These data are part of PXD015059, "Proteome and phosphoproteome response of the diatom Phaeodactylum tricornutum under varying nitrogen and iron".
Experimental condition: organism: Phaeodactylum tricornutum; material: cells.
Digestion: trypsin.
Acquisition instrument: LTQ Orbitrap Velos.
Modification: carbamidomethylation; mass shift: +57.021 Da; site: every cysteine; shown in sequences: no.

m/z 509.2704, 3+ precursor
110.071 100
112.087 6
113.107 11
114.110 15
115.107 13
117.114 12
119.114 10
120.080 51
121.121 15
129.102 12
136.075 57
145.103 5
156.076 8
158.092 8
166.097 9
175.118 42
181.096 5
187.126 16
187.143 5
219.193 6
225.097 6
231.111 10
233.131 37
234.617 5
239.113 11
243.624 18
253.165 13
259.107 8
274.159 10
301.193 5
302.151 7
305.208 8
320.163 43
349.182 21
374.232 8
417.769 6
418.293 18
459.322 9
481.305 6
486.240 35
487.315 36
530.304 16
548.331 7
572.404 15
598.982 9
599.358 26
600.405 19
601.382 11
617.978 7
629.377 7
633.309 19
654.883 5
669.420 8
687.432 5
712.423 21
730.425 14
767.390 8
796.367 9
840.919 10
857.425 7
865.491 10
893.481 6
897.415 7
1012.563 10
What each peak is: y1 +R 175.118; y3 +SS 349.182; y4 +H 486.240; y4(2+) 243.624; y5 +F 633.309; y6 +Y 796.367; y7 +T 897.415; b4 530.304; b5 +V 629.377; b6 +T 730.425; b7 +Y 893.481; y1-NH3 158.092; y4-H2O(2+) 234.617; b2-NH3 253.165; b6-H2O 712.423; a5 601.382; a7 865.491; int HS 225.097; Imm-H 110.071; Imm-R-NH3 112.087; Imm-F 120.080; Imm-Y 136.075
Plausible peptides:
1. IRPYVTYFHSSR 99%
Calculated monoisotopic mass: 1524.7837 Da
Intensity explained: 49%
Cleavages seen: 7 of 11
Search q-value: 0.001
Order not shown by the fragments: I1-Y4